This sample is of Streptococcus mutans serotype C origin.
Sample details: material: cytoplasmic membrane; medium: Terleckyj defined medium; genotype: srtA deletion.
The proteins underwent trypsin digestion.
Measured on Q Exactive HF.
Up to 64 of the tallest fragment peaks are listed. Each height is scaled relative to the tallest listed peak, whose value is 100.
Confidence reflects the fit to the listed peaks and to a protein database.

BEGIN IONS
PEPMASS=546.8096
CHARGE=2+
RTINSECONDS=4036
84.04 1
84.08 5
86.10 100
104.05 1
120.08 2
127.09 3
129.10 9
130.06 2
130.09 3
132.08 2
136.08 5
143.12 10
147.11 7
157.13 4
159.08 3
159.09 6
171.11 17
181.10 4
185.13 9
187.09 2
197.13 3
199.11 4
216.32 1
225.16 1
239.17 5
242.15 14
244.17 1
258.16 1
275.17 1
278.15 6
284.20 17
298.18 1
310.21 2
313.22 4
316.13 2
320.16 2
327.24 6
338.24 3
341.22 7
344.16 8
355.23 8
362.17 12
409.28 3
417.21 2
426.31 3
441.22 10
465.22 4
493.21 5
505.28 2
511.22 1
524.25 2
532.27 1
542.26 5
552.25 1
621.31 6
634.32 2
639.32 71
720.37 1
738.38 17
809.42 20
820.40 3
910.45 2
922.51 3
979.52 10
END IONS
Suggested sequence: LGLAVPTYMK
Chance of being right: 0.99
Formula: C51H85N11O13S; Precursor error: -0.2 ppm; Bond coverage: 9 of 9; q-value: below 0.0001; From protein: ABC transporter permease/substrate binding protein (IGS65_002940, A0AAX1K4T5); Precursor neutral mass: 1091.605 Da; Order not shown by the fragments: none
Assigned peaks:
- 147.11: y(1)
- 278.15: y(2)
- 441.22: y(3)
- 542.26: y(4)
- 639.32: y(5)
- 320.16: y(5)^2
- 738.38: y(6)
- 809.42: y(7)
- 922.51: y(8)
- 979.52: y(9)
- 171.11: b(2)
- 284.20: b(3)
- 355.23: b(4)
- 129.10: y(1)-H2O
- 130.09: y(1)-NH3
- 524.25: y(4)-H2O
- 621.31: y(5)-H2O
- 720.37: y(6)-H2O
- 143.12: a(2)
- 327.24: a(4)
- 157.13: int. LA-CO
- 181.10: int. PT-H2O
- 185.13: int. LA
- 197.13: int. VP
- 199.11: int. PT
- 242.15: int. GLA
- 298.18: int. VPT
- 341.22: int. GLAV
- 344.16: int. PTY-H2O
- 362.17: int. PTY
- 493.21: int. PTYM
- 84.08: imm. K-NH3
- 86.10: imm. L/I
- 104.05: imm. M
- 136.08: imm. Y